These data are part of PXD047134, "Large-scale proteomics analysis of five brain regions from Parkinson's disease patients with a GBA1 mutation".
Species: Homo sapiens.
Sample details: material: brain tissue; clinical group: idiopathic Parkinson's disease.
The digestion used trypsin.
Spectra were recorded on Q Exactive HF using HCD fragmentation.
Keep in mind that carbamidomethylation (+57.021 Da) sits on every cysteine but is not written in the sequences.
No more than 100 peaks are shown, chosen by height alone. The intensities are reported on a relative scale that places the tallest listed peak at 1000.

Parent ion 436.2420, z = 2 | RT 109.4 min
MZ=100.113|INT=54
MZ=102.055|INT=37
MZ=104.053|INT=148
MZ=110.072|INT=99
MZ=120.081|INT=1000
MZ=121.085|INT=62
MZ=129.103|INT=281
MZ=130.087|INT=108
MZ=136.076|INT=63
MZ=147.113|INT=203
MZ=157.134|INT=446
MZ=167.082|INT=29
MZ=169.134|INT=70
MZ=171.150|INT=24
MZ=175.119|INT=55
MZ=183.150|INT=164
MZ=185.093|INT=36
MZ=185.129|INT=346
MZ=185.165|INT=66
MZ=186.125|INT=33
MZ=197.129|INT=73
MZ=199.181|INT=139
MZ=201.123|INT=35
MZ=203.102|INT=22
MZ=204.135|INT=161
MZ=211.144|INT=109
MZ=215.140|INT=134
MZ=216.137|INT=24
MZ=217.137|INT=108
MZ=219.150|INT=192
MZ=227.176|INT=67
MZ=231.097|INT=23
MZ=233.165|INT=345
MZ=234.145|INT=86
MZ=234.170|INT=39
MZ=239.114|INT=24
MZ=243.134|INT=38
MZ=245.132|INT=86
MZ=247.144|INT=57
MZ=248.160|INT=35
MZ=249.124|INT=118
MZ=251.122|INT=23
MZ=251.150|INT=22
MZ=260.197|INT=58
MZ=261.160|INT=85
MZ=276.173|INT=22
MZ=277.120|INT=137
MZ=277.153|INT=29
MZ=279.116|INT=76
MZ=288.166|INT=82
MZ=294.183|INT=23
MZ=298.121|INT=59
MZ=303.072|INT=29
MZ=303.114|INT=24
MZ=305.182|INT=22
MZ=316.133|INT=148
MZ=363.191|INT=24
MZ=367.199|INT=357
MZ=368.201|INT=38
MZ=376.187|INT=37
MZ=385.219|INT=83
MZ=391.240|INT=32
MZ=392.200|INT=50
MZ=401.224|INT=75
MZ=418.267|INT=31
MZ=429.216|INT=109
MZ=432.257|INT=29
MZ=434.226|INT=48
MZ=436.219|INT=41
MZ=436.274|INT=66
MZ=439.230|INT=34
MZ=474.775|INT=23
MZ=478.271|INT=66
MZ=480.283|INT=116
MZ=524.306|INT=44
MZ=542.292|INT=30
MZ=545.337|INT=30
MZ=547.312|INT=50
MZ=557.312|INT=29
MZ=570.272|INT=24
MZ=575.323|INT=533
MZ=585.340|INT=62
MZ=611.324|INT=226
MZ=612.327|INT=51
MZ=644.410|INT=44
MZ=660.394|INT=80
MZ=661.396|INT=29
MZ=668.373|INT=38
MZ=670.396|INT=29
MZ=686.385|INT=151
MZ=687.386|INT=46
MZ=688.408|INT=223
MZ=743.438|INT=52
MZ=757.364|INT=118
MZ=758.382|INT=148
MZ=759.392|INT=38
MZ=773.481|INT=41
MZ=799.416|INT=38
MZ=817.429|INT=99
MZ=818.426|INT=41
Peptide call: LFMIYGK, firm, 99%
Modified residues: none | Formula: C43H66N8O9S | Calculated monoisotopic mass: 870.4673 Da | Mass error: +2.4 ppm | Protein: Oxysterol-binding protein-related protein 2 (OSBPL2, Q9H1P3) | Residues: 295-301 | Precursor neutral mass: 870.469 Da | Residues the ladder does not order: L1-F2
Interpreted peaks: immonium F = 120.081, y3 = 367.199, a2 = 233.165, y1-H2O = 129.103, y5 = 611.324, y1 = 147.113, y2 = 204.135, immonium M = 104.053, y4 = 480.283, y1-NH3 = 130.087, b2 = 261.160, immonium Y = 136.076, immonium F iso1 = 121.085, y5 iso1 = 612.327, b3 = 392.200, a2 iso1 = 234.170, y3 iso1 = 368.201, y2-H2O = 186.125
Another precursor seems to contribute: VFELMTSLHTK [z=3] - b2 = 247.144, y2 = 248.160, b3 = 376.187, y3 = 385.219, y5 = 585.340, y6 = 686.385, y7 = 817.429